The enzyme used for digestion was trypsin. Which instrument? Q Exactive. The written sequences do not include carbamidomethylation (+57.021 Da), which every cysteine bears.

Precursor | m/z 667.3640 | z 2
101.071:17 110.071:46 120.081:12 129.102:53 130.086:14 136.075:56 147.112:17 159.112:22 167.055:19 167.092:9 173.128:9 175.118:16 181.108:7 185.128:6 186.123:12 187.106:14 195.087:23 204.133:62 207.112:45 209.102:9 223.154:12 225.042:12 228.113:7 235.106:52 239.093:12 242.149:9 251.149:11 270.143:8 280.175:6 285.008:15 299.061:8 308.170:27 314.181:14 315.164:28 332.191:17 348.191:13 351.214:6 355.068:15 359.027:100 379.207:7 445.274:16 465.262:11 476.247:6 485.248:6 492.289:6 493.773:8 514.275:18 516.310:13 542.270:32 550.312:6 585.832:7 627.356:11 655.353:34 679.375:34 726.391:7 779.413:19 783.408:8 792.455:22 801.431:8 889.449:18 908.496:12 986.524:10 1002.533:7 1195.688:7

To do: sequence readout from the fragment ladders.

Neutral precursor mass: 1332.713 Da, from m/z 667.3640 at charge 2+.

Stepping through the y ions from the C-terminus, beginning from water plus a proton (19.018):
y1 147.112: +128.094 = K
y2 204.133: +57.021 = G
y3 332.191: +128.058 = Q
y4 445.274: +113.083 = L/I
y5 516.310: +71.036 = A
y6 679.375: +163.065 = Y
y7 792.455: +113.080 = L/I
Step from the final y ion to the whole peptide (MH+): 541.27 = residues not identified by this step

b-ion ladder, read starting at the N-terminus, from a single proton (1.007):
b2 235.106: +234.099 = possibly A + Y, or F + S, or H + P (order not shown)
b3 348.191: +113.085 = L/I
b5 542.270: +194.079 = possibly G + H (order not shown)
b6 655.353: +113.083 = L/I
b8 889.449: +234.096 = possibly A + Y, or F + S, or H + P (order not shown)
b9 1002.533: +113.084 = L/I
From: last b ion; to: whole peptide (MH+ - H2O); difference: 313.18 = residues not identified by this step

Reading, N- to C-terminus: [234.099]L[194.079]LYALQGK (unresolved stretches are given as masses). Each L may be isoleucine.

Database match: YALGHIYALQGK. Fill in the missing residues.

Gap 234.099 -> YA (234.100)
Gap 194.079 -> GH (194.080)
Calculated mass 1332.719 Da; observed 1332.713 Da.

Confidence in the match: 0.99
Peak labels: 101.071 is imm Q | 110.071 is imm H | 129.102 is y1-H2O | 130.086 is y1-NH3 | 136.075 is imm Y | 147.112 is y1 | 167.092 is int(GH-CO) | 185.128 is int(AL) | 186.123 is y2-H2O | 187.106 is y2-NH3 | 195.087 is int(GH) | 204.133 is y2 | 207.112 is a2 | 223.154 is int(HI-CO) | 235.106 is b2 | 242.149 is int(LQ) | 251.149 is int(HI) | 308.170 is int(LGH) | 314.181 is y3-H2O | 315.164 is y3-NH3 | 332.191 is y3 | 348.191 is b3 | 379.207 is int(ALGH) | 445.274 is y4 | 465.262 is y8++ | 476.247 is int(YALQ) | 485.248 is int(HIYA) | 493.773 is y9++ | 514.275 is a5 | 516.310 is y5 | 542.270 is b5 | 550.312 is y10++ | 585.832 is y11++ | 627.356 is a6 | 655.353 is b6 | 679.375 is y6 | 792.455 is y7 | 889.449 is b8 | 1002.533 is b9